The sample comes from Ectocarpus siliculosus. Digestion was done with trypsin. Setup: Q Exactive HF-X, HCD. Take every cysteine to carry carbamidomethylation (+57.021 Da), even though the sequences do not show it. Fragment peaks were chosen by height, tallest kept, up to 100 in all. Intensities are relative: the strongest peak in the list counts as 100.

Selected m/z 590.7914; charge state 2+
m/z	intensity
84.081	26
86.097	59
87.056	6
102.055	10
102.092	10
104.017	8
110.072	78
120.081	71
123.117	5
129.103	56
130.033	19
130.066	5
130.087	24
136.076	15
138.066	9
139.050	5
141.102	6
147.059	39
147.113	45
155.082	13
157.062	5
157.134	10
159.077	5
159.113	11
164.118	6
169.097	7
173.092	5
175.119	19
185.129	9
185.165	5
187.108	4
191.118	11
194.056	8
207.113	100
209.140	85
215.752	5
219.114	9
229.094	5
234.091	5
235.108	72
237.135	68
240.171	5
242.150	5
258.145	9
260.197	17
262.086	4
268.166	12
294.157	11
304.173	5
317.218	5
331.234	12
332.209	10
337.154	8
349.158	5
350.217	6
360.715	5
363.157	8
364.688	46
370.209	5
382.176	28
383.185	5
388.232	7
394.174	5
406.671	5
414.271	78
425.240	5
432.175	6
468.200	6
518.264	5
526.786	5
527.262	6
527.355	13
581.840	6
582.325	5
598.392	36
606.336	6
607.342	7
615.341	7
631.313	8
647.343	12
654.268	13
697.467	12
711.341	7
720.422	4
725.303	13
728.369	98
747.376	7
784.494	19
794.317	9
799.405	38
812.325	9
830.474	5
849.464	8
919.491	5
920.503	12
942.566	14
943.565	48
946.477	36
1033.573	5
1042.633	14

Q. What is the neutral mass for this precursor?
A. 1179.568 Da, which is the difference m/z − 1.00728 multiplied by 2.

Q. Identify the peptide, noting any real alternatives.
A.
* SFFAPNENVR, 99%

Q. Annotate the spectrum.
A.
175.12: y1
388.23: y3
631.31: y5
728.37: y6
364.69: y6^2+
799.41: y7
946.48: y8
235.11: b2
382.18: b3
711.34: y6-17
207.11: a2
87.06: imm N
102.06: imm E
120.08: imm F
Looks chimeric with: HVLQQLEALK [z=2] - y1 147.11, b2 237.14, y2 260.20, y3 331.23, b3 350.22, b5 606.34, y8 942.57